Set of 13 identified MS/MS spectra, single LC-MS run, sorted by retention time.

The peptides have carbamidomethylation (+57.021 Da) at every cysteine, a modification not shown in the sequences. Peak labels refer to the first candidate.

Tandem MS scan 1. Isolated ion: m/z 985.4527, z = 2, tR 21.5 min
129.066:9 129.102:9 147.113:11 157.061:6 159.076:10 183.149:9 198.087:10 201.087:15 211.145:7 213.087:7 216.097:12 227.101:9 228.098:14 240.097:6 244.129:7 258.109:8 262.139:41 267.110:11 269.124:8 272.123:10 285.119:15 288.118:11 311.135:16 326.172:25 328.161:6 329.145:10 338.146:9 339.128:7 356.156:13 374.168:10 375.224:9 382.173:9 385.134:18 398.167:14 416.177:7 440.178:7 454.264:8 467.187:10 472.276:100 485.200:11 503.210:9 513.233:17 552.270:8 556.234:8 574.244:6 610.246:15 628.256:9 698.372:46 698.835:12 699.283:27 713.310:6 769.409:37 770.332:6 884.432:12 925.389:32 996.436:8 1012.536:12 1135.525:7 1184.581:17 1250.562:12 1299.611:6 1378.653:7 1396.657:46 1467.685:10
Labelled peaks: 147.113: y1 +K; 262.139: y2 +D; 375.224: y3 +L; 472.276: y4 +P; 698.372: y6 +PE; 769.409: y7 +A; 884.432: y8 +D; 1012.536: y9 +K; 1184.581: y11 +GD; 1299.611: y12 +D; 1396.657: y13 +P; 698.835: y13²⁺; 1467.685: y14 +A; 129.066: b2 +GA; 216.097: b3 +S; 374.168: b5 +SA; 503.210: b6 +E; 574.244: b7 +A; 129.102: y1-H2O; 244.129: y2-H2O; 454.264: y4-H2O; 1378.653: y13-H2O; 198.087: b3-H2O; 285.119: b4-H2O; 356.156: b5-H2O; 485.200: b6-H2O; 556.234: b7-H2O; 628.256: b14-NH3²⁺; 159.076: int. AS; 183.149: int. PL-CO; 201.087: int. AE; 211.145: int. PL; 213.087: int. PD; 227.101: int. PE; 272.123: int. AEA; 288.118: int. SAE; 326.172: int. PLD; 385.134: int. PDGD; 416.177: int. DGDK; 513.233: int. PDGDK; 552.270: int. PEPLD
Interpretation: GASSAEAPDGDKDAPEPLDK (secure)

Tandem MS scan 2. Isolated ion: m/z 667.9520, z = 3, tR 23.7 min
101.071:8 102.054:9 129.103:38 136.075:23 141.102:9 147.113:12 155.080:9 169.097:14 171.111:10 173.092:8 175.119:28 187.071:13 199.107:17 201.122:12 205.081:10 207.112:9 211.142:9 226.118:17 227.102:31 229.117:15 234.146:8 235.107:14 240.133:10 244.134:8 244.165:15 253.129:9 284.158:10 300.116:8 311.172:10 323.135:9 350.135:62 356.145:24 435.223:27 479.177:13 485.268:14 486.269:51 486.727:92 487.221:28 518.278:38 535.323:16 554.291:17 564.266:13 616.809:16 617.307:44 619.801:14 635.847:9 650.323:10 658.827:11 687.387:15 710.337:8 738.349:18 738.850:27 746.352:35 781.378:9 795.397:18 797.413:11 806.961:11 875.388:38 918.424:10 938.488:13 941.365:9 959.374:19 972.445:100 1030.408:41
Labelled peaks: 175.119: y1 +R; 486.269: y4 +PVD; 617.307: y5 +M; 746.352: y6 +E; 875.388: y7 +E; 972.445: y8 +P; 486.727: y8²⁺; 959.374: b11; 1030.408: b12 +A; 226.118: b2-H2O; 227.102: b2-NH3; 350.135: b7-H2O²⁺; 941.365: b11-H2O; 141.102: int. AP-CO; 169.097: int. AP; 187.071: int. GE; 356.145: int. PEE; 102.054: imm E
Interpretation: DKDGDGEGAGGAPEEMPVDR (probable)

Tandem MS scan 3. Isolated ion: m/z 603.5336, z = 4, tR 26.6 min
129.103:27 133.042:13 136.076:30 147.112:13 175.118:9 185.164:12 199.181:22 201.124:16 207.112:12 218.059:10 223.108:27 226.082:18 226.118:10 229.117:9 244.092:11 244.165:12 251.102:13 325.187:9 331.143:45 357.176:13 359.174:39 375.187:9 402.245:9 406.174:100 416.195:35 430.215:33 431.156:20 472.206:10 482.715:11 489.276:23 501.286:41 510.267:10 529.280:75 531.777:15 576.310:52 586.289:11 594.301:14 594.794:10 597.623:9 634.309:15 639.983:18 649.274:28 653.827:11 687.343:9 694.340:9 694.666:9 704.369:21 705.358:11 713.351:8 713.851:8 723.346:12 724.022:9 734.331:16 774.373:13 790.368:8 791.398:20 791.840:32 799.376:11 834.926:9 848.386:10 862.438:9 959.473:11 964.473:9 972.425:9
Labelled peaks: 175.118: y1 +R; 402.245: y3 +NL; 489.276: y4 +S; 576.310: y5 +S; 704.369: y6 +Q; 791.398: y7 +S; 510.267: y9²⁺ +DL; 713.351: y12²⁺ +YDK; 959.473: y16²⁺; 639.983: y16³⁺; 694.340: y17³⁺ +Y; 723.346: y18³⁺ +S; 244.092: b2 +EN; 687.343: y6-NH3; 774.373: y7-NH3; 226.082: b2-H2O; 136.076: imm Y; 713.851: y12²⁺ iso1
Interpretation: ENSYSYNKYDKDLSQSSNLR (secure)

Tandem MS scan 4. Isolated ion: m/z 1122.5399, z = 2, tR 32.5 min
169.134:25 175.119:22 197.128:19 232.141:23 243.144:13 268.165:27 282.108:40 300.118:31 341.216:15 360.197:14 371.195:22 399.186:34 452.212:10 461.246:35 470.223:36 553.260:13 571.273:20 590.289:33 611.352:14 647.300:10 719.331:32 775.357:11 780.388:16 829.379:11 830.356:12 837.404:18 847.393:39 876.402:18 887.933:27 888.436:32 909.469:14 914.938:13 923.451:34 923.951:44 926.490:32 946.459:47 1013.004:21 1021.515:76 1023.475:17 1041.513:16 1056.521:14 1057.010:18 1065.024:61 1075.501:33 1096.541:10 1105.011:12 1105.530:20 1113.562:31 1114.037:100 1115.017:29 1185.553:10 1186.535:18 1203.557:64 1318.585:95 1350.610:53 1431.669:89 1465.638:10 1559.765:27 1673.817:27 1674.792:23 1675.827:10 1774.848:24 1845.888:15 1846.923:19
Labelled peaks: 175.119: y1 +R; 232.141: y2 +G; 360.197: y3 +Q; 461.246: y4 +T; 590.289: y5 +E; 719.331: y6 +E; 847.393: y7 +Q; 946.459: y8 +V; 1075.501: y9 +E; 1203.557: y10 +Q; 1318.585: y11 +D; 1431.669: y12 +L; 1559.765: y13 +K; 780.388: y13²⁺; 1673.817: y14 +N; 837.404: y14²⁺; 1774.848: y15 +T; 887.933: y15²⁺; 1845.888: y16 +A; 923.451: y16²⁺; 1021.515: y18²⁺ +PV; 1065.024: y19²⁺ +S; 300.118: b3 +DSP; 399.186: b4 +V; 470.223: b5 +A; 571.273: b6 +T; 926.490: b9 +NKL; 1041.513: b10 +D; 829.379: y7-H2O; 830.356: y7-NH3; 1185.553: y10-H2O; 1186.535: y10-NH3; 914.938: y16-NH3²⁺; 1013.004: y18-NH3²⁺; 1056.521: y19-NH3²⁺; 282.108: b3-H2O; 452.212: b5-H2O; 553.260: b6-H2O; 909.469: b9-NH3; 371.195: a4; 1114.037: prec-NH3²⁺; 169.134: int. PV-CO; 197.128: int. PV; 243.144: int. NK; 268.165: int. PVA; 611.352: int. PVATNK; 888.436: y15²⁺ iso1; 923.951: y16²⁺ iso1
Interpretation: DSPVATNKLDQEVQEETQGR (secure)

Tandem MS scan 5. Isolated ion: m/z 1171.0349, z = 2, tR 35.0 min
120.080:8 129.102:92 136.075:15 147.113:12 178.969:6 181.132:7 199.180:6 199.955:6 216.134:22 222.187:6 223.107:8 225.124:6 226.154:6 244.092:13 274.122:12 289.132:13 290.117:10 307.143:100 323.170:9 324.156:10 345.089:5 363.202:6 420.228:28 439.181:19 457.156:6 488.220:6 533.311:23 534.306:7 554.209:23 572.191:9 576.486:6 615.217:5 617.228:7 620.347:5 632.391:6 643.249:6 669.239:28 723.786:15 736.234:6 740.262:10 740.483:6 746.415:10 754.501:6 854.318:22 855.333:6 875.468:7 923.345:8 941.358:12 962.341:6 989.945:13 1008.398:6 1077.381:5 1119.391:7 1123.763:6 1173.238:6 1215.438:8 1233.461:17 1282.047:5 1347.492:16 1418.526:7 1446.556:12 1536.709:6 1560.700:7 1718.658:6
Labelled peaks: 147.113: y1 +K; 307.143: y2 +C; 420.228: y3 +I; 533.311: y4 +L; 632.391: y5 +V; 746.415: y6 +N; 875.468: y7 +E; 989.945: y17²⁺; 363.202: b3 +FSK; 855.333: b15²⁺; 129.102: y1-H2O; 289.132: y2-H2O; 290.117: y2-NH3; 324.156: int. PPE; 439.181: int. PPED; 457.156: int. PEDD; 554.209: int. PPEDD; 669.239: int. PPEDDD; 120.080: imm F; 136.075: imm Y
Interpretation: FSKPPEDDDANSYENVLICK (probable)

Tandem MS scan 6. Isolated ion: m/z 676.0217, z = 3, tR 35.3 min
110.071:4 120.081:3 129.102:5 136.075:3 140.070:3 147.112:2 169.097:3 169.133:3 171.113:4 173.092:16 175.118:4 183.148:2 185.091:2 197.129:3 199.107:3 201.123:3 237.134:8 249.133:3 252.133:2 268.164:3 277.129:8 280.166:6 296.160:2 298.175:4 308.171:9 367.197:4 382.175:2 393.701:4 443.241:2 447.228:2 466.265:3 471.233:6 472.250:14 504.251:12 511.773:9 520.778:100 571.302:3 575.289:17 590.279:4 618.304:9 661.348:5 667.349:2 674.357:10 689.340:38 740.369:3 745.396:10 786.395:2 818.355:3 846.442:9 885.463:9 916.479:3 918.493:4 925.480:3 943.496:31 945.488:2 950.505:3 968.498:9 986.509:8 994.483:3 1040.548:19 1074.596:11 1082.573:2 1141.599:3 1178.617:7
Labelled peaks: 175.118: y1 +R; 447.228: y4 +SGQ; 504.251: y5 +G; 575.289: y6 +A; 674.357: y7 +V; 745.396: y8 +A; 846.442: y9 +T; 943.496: y10 +P; 472.250: y10²⁺; 1040.548: y11 +P; 520.778: y11²⁺; 1141.599: y12 +T; 571.302: y12²⁺; 237.134: b2 +VH; 308.171: b3 +A; 471.233: b4 +Y; 618.304: b5 +F; 689.340: b6 +A; 786.395: b7 +P; 393.701: b7²⁺; 885.463: b8 +V; 986.509: b9 +T; 925.480: y10-H2O; 511.773: y11-H2O²⁺; 968.498: b9-H2O; 443.241: a4; 661.348: a6; 169.097: int. AP; 169.133: int. PV-CO; 171.113: int. AV; 173.092: int. TA; 197.129: int. PV; 199.107: int. TP; 201.123: int. VT; 268.164: int. APV; 280.166: int. PVT-H2O; 296.160: int. TPP; 298.175: int. PVT; 367.197: int. PPTA; 382.175: int. AYF; 466.265: int. PPTAV; 110.071: imm H; 120.081: imm F; 136.075: imm Y
Interpretation: VHAYFAPVTPPTAVAGSGQR (secure)

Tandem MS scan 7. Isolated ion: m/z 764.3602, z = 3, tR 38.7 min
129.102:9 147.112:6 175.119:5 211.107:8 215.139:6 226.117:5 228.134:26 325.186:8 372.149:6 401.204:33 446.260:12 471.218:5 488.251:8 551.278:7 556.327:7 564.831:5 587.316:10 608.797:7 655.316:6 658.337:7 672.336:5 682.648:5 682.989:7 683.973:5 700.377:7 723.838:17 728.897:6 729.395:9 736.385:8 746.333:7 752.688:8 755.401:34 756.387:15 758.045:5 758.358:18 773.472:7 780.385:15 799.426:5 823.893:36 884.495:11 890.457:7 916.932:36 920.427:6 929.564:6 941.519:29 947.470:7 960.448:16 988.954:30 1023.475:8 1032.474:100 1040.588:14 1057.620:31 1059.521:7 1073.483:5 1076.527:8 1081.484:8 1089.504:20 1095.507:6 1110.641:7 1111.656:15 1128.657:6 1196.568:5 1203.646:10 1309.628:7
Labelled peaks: 175.119: y1 +R; 551.278: y9²⁺; 608.797: y10²⁺ +D; 723.838: y12²⁺ +TE; 780.385: y13²⁺ +L; 823.893: y14²⁺ +S; 916.932: y15²⁺ +W; 960.448: y16²⁺ +S; 988.954: y17²⁺ +G; 1032.474: y18²⁺ +S; 1089.504: y19²⁺ +N; 228.134: b2 +LN; 1023.475: y18-H2O²⁺; 211.107: b2-NH3; 758.358: prec-H2O³⁺; 215.139: int. LT; 488.251: int. WSLT
Interpretation: LNSGSWSLTEDRDVSGEWPR (secure)

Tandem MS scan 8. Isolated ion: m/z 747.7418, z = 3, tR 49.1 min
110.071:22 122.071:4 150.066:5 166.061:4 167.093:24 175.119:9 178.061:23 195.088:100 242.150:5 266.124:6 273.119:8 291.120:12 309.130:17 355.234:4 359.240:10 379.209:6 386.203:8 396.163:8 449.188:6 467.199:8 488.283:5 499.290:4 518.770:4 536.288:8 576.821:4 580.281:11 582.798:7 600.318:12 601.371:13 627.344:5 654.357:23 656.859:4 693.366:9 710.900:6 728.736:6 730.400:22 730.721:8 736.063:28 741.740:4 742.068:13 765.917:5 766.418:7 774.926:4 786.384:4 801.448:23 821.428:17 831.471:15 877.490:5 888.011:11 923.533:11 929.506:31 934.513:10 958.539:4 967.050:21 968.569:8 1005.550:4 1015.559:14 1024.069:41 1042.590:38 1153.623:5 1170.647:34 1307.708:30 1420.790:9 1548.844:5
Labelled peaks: 175.119: y1 +R; 359.240: y3 +AL; 488.283: y4 +E; 601.371: y5 +L; 801.448: y7 +AE; 929.506: y8 +Q; 1042.590: y9 +L; 1170.647: y10 +Q; 1307.708: y11 +H; 654.357: y11²⁺; 1420.790: y12 +I; 710.900: y12²⁺; 1548.844: y13 +Q; 774.926: y13²⁺; 831.471: y14²⁺ +L; 888.011: y15²⁺ +L; 923.533: y16²⁺ +A; 967.050: y17²⁺ +S; 1024.069: y18²⁺ +N; 728.736: y19³⁺ +H; 195.088: b2 +GH; 309.130: b3 +N; 396.163: b4 +S; 467.199: b5 +A; 580.281: b6 +L; 693.366: b7 +L; 821.428: b8 +Q; 934.513: b9 +I; 536.288: b10²⁺ +H; 600.318: b11²⁺ +Q; 656.859: b12²⁺ +L; 1153.623: y10-NH3; 576.821: y10-H2O²⁺; 765.917: y13-H2O²⁺; 766.418: y13-NH3²⁺; 958.539: y17-NH3²⁺; 1015.559: y18-NH3²⁺; 291.120: b3-H2O; 449.188: b5-H2O; 167.093: a2; 741.740: prec-H2O³⁺; 742.068: prec-NH3³⁺; 242.150: int. LQ; 266.124: int. HQ; 273.119: int. NSA; 355.234: int. LLQ; 379.209: int. QIH; 386.203: int. NSAL; 110.071: imm H
Interpretation: GHNSALLQIHQLQAELEALR (secure)

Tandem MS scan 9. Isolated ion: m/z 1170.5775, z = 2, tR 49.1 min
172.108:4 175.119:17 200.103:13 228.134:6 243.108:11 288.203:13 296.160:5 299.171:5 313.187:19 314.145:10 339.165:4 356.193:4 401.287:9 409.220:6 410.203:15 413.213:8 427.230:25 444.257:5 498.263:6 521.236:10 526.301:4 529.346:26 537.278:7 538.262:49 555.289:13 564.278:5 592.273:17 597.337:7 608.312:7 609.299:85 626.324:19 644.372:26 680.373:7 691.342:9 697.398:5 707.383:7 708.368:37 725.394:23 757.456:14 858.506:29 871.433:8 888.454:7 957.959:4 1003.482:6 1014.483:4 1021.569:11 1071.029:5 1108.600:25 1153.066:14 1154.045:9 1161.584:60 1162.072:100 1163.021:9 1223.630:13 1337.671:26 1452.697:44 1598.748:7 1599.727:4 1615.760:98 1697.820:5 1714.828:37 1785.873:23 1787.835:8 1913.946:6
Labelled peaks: 175.119: y1 +R; 288.203: y2 +L; 401.287: y3 +L; 529.346: y4 +Q; 644.372: y5 +D; 757.456: y6 +L; 858.506: y7 +T; 1021.569: y8 +Y; 1108.600: y9 +S; 1223.630: y10 +D; 1337.671: y11 +N; 1452.697: y12 +D; 1615.760: y13 +Y; 1714.828: y14 +V; 1785.873: y15 +A; 1014.483: y17²⁺ +NQ; 1071.029: y18²⁺ +L; 200.103: b2 +QA; 313.187: b3 +L; 427.230: b4 +N; 555.289: b5 +Q; 626.324: b6 +A; 725.394: b7 +V; 888.454: b8 +Y; 1003.482: b9 +D; 296.160: b3-NH3; 409.220: b4-H2O; 410.203: b4-NH3; 537.278: b5-H2O; 538.262: b5-NH3; 608.312: b6-H2O; 609.299: b6-NH3; 707.383: b7-H2O; 708.368: b7-NH3; 871.433: b8-NH3; 172.108: a2; 697.398: a7; 1162.072: prec-NH3²⁺; 228.134: int. LN; 243.108: int. NQ; 299.171: int. ALN; 314.145: int. NQA; 356.193: int. LNQ; 413.213: int. NQAV
Interpretation: QALNQAVYDNDSYTLDQLLR (secure)

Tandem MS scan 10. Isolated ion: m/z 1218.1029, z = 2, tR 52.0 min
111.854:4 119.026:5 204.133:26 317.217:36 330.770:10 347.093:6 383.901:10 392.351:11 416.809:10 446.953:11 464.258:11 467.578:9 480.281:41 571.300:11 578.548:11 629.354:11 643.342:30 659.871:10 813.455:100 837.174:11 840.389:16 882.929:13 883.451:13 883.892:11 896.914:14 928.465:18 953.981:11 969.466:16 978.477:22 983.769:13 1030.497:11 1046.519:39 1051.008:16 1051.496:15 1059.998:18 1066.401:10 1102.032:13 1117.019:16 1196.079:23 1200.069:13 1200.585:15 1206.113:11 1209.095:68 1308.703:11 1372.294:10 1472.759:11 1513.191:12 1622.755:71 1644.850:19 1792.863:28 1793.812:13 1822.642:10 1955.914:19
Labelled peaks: 204.133: y2 +GK; 317.217: y3 +L; 480.281: y4 +Y; 643.342: y5 +Y; 813.455: y7 +GL; 928.465: y8 +D; 953.981: y15²⁺; 1046.519: y17²⁺ +GQ; 1622.755: b13; 840.389: b14²⁺ +G; 1792.863: b15 +L; 1955.914: b16 +Y; 978.477: b16²⁺; 1059.998: b17²⁺ +Y; 1102.032: y18-H2O²⁺; 969.466: b16-H2O²⁺; 1051.008: b17-H2O²⁺; 1051.496: b17-NH3²⁺; 1209.095: prec-H2O²⁺
Interpretation: LTEGQYVLCRWTDGLYYLGK (secure)

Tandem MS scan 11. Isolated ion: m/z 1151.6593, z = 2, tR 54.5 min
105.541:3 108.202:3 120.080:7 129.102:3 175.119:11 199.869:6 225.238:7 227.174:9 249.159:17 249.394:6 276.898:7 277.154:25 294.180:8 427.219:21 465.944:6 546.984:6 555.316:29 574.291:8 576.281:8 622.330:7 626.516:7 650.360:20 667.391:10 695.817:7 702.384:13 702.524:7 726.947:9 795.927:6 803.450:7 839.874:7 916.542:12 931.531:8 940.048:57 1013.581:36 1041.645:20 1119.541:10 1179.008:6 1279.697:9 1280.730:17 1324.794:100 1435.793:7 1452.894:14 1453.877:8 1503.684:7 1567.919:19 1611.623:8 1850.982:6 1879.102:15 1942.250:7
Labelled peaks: 175.119: y1 +R; 1041.645: y9; 1324.794: y12 +PSV; 1452.894: y13 +K; 726.947: y13²⁺; 1567.919: y14 +D; 1879.102: y17 +PTL; 940.048: y17²⁺; 1013.581: y18²⁺ +F; 277.154: b2 +YI; 622.330: b5 +FPT; 931.531: y17-NH3²⁺; 249.159: a2; 227.174: int. LI; 427.219: int. PTLD; 555.316: int. PTLDK; 120.080: imm F
Interpretation: YIFPTLDKPSVVSLQNLIVR (probable)

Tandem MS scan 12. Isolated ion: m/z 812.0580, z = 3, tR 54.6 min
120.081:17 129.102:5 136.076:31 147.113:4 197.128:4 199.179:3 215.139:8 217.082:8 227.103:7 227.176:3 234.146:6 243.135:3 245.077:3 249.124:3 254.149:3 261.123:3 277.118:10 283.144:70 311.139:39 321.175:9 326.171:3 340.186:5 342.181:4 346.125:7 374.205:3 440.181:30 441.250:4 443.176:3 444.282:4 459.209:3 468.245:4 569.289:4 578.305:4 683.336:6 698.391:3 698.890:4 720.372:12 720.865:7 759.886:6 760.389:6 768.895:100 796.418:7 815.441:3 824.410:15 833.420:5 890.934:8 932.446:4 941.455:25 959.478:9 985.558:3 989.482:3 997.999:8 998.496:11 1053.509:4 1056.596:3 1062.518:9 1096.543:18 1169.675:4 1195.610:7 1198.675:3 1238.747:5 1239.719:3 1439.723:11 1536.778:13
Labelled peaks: 147.113: y1 +K; 234.146: y2 +S; 321.175: y3 +S; 468.245: y4 +F; 569.289: y5 +T; 683.336: y6 +N; 796.418: y7 +L; 959.478: y8 +Y; 1096.543: y9 +H; 1195.610: y10 +V; 1439.723: y12 +PF; 720.372: y12²⁺; 1536.778: y13 +P; 768.895: y13²⁺; 833.420: y14²⁺ +E; 890.934: y15²⁺ +D; 941.455: y16²⁺ +T; 997.999: y17²⁺ +I; 1062.518: y18²⁺ +E; 311.139: b2 +YF; 440.181: b3 +E; 129.102: y1-H2O; 759.886: y13-H2O²⁺; 760.389: y13-NH3²⁺; 824.410: y14-H2O²⁺; 932.446: y16-H2O²⁺; 989.482: y17-NH3²⁺; 1053.509: y18-H2O²⁺; 283.144: a2; 197.128: int. IT-H2O; 215.139: int. IT; 217.082: int. TD; 227.103: int. EP; 243.135: int. EI; 245.077: int. DE; 249.124: int. TF; 277.118: int. FE; 342.181: int. PPF; 346.125: int. TDE; 441.250: int. PPFV; 443.176: int. TDEP; 459.209: int. EITD; 578.305: int. PPFVH; 120.081: imm F; 136.076: imm Y; 998.496: y17²⁺ iso1
Interpretation: YFEITDEPPFVHYLNTFSSK (secure)

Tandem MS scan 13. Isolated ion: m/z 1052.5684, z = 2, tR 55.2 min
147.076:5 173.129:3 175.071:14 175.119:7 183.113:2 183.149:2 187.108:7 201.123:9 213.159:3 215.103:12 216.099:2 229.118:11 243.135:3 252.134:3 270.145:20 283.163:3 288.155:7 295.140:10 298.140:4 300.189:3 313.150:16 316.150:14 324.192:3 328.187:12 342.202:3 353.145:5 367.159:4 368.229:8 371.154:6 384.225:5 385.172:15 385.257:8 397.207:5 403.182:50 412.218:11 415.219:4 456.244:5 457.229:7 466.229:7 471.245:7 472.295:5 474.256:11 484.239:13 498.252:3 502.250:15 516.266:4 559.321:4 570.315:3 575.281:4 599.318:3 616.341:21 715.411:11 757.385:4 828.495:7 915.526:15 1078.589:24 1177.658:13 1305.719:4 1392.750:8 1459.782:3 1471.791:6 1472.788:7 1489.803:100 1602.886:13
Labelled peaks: 175.119: y1 +R; 385.257: y3 +PL; 559.321: y5 +SS; 616.341: y6 +G; 715.411: y7 +V; 828.495: y8 +L; 915.526: y9 +S; 1078.589: y10 +Y; 1177.658: y11 +V; 1305.719: y12 +Q; 1392.750: y13 +S; 1489.803: y14 +P; 1602.886: y15 +L; 175.071: b2 +SS; 288.155: b3 +L; 403.182: b4 +D; 502.250: b5 +V; 368.229: y3-NH3; 599.318: y6-NH3; 1472.788: y14-NH3; 270.145: b3-H2O; 385.172: b4-H2O; 484.239: b5-H2O; 147.076: a2; 474.256: a5; 173.129: int. SL-CO; 183.113: int. SL-H2O; 187.108: int. DV-CO; 201.123: int. SL; 213.159: int. VL; 215.103: int. DV; 216.099: int. SQ; 229.118: int. LD; 295.140: int. PSQ-H2O; 298.140: int. SLD-H2O; 300.189: int. SLV; 313.150: int. PSQ; 316.150: int. SLD; 328.187: int. LDV; 412.218: int. PSQV; 415.219: int. SLDV; 575.281: int. PSQVY
Interpretation: SSLDVLPSQVYSLVGSSPLR (secure)

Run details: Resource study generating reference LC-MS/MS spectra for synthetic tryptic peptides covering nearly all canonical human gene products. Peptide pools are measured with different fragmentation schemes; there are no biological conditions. The sample: run type: standard. MS2 fragmentation method: HCD. Source: synthetic peptides.